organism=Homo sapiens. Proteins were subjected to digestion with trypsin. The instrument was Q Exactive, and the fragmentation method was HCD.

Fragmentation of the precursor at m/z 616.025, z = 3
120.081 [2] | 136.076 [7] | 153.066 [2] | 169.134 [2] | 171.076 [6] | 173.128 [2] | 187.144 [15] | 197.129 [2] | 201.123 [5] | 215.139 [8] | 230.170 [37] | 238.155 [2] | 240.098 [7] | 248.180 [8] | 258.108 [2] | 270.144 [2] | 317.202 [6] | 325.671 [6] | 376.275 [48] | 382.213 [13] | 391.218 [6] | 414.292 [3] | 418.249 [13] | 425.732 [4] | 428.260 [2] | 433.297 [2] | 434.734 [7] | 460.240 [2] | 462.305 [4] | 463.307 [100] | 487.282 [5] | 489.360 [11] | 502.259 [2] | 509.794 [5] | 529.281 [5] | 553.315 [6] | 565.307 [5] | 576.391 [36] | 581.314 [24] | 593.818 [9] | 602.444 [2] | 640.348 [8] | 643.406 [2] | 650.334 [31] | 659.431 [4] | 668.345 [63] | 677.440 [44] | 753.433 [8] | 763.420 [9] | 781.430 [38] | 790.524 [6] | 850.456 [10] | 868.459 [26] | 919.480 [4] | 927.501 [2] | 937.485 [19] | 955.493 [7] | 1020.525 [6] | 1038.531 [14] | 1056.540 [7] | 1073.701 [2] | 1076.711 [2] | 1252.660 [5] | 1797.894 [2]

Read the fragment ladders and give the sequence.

Precursor: m/z 616.025; charge: 3+; neutral mass: 1845.053 Da.

In the y series, reading runs from the C-terminus and begins at water plus a proton (19.018):
y1 376.275: +357.257 = K(+229.16)
y2 463.307: +87.032 = S
y3 576.391: +113.084 = L/I
y4 677.440: +101.049 = T
y5 790.524: +113.084 = L/I
How far from the last y ion to MH+? 1055.54 = an open gap

b series, reading in from the N-terminus, initial value a proton (1.007):
b1 317.202: +316.195 = S with the terminal +229.16
b2 418.249: +101.047 = T
b3 581.314: +163.065 = Y
b4 668.345: +87.031 = S
b5 781.430: +113.085 = L/I
b6 868.459: +87.029 = S
b7 955.493: +87.034 = S
b8 1056.540: +101.047 = T

Calculated mass 1845.050 Da; matched peptide (tmt)-STYSLSSTLTLSK(tmt). The mass differences alone cannot distinguish L from I.

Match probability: 99%
Fragment ions: 463.307 y2 | 668.345 b4 | 376.275 y1 | 677.440 y4 | 781.430 b5 | 230.170 cleaved tag | 576.391 y3 | 650.334 b4-H2O | 868.459 b6 | 581.314 b3 | 937.485 b7-H2O | 187.144 int TL-CO | 1038.531 b8-H2O | 418.249 b2 | 850.456 b6-H2O | 763.420 b5-H2O | 640.348 a4 | 753.433 a5 | 215.139 int TL | 1056.540 b8 | 955.493 b7 | 136.076 immonium Y | 317.202 b1 | 553.315 a3 | 790.524 y5 | 201.123 int SL | 1252.660 b10-H2O | 659.431 y4-H2O | 197.129 int TL-H2O | 173.128 int SL-CO | 927.501 a7